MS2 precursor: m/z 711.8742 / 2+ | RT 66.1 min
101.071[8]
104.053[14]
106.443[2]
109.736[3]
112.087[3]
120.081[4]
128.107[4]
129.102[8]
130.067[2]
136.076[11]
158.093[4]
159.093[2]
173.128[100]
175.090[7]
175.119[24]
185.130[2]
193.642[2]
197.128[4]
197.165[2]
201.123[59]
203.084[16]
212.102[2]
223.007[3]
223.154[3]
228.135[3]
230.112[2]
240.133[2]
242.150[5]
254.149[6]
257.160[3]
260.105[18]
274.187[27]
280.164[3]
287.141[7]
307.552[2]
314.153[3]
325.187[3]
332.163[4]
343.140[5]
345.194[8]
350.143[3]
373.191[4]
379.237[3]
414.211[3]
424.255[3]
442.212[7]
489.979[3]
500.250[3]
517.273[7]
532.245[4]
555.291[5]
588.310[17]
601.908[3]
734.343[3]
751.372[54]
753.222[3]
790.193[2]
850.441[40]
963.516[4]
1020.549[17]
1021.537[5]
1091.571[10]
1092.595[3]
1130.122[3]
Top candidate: TVMAGLVYANEVR 99%
Precursor mass error: +0.1 ppm
Intensity explained: 76%
Bonds covered: 10 of 12
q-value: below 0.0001
Protein: TlyA rRNA methyltransferase/hemolysin family protein (BG04_1371, A0A0B6AK52)
Residues: 26-38
Peak annotations:
y1: 175.119
y2: 274.187
y4: 517.273
y5: 588.310
y6: 751.372
y7: 850.441
y8: 963.516
y9: 1020.549
b2: 201.123
b3: 332.163
y1-NH3: 158.093
y2-NH3: 257.160
y4-NH3: 500.250
y6-NH3: 734.343
b3-H2O: 314.153
b5-H2O: 442.212
b6-H2O: 555.291
a2: 173.128
int. MA-CO: 175.090
int. MA: 203.084
int. AGL: 242.150
int. MAG: 260.105
int. MAGL: 373.191
imm. M: 104.053
imm. R-NH3: 112.087
imm. Y: 136.076

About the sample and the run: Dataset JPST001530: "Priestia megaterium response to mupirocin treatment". The sample was obtained from Priestia megaterium NBRC 15308 = ATCC 14581. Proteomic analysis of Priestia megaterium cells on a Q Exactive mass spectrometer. The proteins had been digested by trypsin. Mass spectrometer used: Q Exactive.